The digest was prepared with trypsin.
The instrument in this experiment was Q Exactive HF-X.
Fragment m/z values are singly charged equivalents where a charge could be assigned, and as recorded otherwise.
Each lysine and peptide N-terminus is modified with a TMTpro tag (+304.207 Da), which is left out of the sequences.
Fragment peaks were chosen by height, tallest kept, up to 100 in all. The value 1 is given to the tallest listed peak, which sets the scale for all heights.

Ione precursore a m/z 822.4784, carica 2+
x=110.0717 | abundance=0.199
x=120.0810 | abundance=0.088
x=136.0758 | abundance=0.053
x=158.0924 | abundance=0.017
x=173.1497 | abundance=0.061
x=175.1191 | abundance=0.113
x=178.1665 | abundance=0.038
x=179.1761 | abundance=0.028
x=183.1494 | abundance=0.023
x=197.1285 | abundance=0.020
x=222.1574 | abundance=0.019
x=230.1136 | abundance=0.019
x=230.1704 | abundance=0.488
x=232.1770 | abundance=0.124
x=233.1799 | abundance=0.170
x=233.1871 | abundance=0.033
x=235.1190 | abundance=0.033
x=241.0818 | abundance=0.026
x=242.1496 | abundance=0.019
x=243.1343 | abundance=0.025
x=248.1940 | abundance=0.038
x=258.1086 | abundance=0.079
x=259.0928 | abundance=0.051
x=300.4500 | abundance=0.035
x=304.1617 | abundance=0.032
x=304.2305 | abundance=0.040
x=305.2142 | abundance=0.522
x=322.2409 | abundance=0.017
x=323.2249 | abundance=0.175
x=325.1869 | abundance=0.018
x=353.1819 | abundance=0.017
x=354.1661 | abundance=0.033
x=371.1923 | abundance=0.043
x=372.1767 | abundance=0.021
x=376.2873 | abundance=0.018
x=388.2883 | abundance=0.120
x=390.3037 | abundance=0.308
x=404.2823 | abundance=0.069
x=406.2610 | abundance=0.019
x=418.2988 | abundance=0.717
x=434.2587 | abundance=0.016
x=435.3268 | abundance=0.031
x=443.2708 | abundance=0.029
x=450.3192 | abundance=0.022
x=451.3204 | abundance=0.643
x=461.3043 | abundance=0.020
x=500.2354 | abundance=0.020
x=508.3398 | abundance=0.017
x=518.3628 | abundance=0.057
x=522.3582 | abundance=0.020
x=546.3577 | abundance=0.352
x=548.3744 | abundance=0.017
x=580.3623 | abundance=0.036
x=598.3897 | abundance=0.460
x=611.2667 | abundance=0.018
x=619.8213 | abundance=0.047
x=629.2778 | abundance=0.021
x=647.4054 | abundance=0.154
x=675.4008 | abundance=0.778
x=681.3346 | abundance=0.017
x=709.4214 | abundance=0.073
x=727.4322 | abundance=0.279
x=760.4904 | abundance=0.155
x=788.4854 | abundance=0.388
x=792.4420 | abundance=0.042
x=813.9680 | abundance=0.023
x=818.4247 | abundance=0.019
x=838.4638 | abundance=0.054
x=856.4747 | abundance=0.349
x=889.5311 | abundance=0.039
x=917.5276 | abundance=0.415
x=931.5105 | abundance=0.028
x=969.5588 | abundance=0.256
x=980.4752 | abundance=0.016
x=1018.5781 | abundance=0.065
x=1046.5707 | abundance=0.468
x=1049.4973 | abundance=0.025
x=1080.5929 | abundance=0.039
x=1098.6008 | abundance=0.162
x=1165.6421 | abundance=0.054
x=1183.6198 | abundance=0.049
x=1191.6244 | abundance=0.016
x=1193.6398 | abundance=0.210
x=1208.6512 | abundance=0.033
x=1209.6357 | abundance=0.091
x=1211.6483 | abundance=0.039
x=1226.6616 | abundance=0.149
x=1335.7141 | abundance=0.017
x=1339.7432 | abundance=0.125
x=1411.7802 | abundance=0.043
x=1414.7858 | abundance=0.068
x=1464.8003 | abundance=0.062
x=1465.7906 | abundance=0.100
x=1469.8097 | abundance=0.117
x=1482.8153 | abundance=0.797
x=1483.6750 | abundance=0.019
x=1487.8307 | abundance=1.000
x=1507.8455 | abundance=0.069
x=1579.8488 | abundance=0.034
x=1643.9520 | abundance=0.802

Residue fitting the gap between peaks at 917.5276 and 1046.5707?
The two peaks differ by 129.0431; this matches glutamate (E), residue mass 129.0426.

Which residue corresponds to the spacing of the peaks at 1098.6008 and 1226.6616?
They sit 128.0608 apart, and that matches glutamine (Q) (residue mass 128.0586).

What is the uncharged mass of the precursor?
The expression (m/z − 1.00728) × 2 evaluates to 1642.942 Da.

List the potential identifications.
LQEIEEFK, secure

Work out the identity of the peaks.
451.3204,y1
598.3897,y2
727.4322,y3
856.4747,y4
969.5588,y5
1098.6008,y6
1226.6616,y7
418.2988,b1
546.3577,b2
675.4008,b3
788.4854,b4
917.5276,b5
1046.5707,b6
1193.6398,b7
709.4214,y3-H2O
838.4638,y4-H2O
1080.5929,y6-H2O
1208.6512,y7-H2O
1209.6357,y7-NH3
390.3037,a1
518.3628,a2
647.4054,a3
760.4904,a4
889.5311,a5
1018.5781,a6
1165.6421,a7
813.9680,precursor-NH3++
1643.9520,precursor
230.1136,QE-CO internal
241.0818,EE-H2O internal
243.1343,EI internal
258.1086,QE internal
259.0928,EE internal
353.1819,QEI-H2O internal
354.1661,EIE-H2O internal
371.1923,QEI internal
372.1767,EIE internal
500.2354,QEIE internal
120.0810,imm F
305.2142,whole tag